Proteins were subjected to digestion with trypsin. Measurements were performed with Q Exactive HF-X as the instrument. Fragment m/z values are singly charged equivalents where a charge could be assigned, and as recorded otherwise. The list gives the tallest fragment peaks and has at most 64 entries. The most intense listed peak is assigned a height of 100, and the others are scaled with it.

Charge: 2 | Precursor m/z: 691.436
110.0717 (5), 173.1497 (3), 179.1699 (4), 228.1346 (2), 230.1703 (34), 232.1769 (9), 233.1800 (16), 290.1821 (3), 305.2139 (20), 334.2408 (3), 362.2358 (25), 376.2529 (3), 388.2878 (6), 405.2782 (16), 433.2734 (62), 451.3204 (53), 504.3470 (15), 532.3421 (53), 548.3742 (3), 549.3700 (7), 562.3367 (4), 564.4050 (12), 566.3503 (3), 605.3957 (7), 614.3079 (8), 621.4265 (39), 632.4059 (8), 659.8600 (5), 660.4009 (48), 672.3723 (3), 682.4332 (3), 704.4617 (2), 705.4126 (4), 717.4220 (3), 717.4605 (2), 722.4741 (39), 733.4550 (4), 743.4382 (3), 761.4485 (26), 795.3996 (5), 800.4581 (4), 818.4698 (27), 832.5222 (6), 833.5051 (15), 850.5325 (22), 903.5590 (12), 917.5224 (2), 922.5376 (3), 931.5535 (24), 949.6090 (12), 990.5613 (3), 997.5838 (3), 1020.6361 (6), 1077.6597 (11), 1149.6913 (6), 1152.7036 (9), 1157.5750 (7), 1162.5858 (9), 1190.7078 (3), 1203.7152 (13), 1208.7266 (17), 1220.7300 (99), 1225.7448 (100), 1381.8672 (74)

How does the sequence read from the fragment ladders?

The neutral mass calculated from the precursor m/z 691.436 and charge 2+ is 1380.857 Da.

y series, C-terminal end first, starting from the mass of water plus a proton (19.018):
y1 451.3204: +432.3026 = K(+304.21)
y2 564.4050: +113.0846 = L/I
y3 621.4265: +57.0215 = G
y4 722.4741: +101.0476 = T
y5 850.5325: +128.0584 = Q
y6 949.6090: +99.0765 = V
y7 1020.6361: +71.0271 = A
Subtract the last y ion from the whole peptide (MH+): 361.23 = G with the terminal +304.21

Start at 1.007 (a proton) and follow the b series from the N-terminus:
b1 362.2358: +361.2285 = G with the terminal +304.21
b2 433.2734: +71.0376 = A
b3 532.3421: +99.0687 = V
b4 660.4009: +128.0588 = Q
b5 761.4485: +101.0476 = T
b6 818.4698: +57.0213 = G
b7 931.5535: +113.0837 = L/I
What remains between the final b ion and the whole peptide (MH+, less water)? 432.30 = K(+304.21)

We match the spectrum to [+304.2071]-GAVQTGLK[+304.2071], calculated mass 1380.859 Da. The masses do not tell L from I, so that choice is not read from the ladders.

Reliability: 0.99
Interpreted peaks: int VQ at 228.13 | intact tag at 305.21 | a1 at 334.24 | b1 at 362.24 | a2 at 405.28 | b2 at 433.27 | y1 at 451.32 | a3 at 504.35 | b3 at 532.34 | y2 at 564.41 | y3 at 621.43 | a4 at 632.41 | b4 at 660.40 | p-H2O(2+) at 682.43 | y4-H2O at 704.46 | y4 at 722.47 | a5 at 733.46 | b5-H2O at 743.44 | b5 at 761.45 | b6-H2O at 800.46 | b6 at 818.47 | y5-H2O at 832.52 | y5-NH3 at 833.51 | y5 at 850.53 | a7 at 903.56 | b7 at 931.55 | y6 at 949.61 | y7 at 1020.64 | p at 1381.87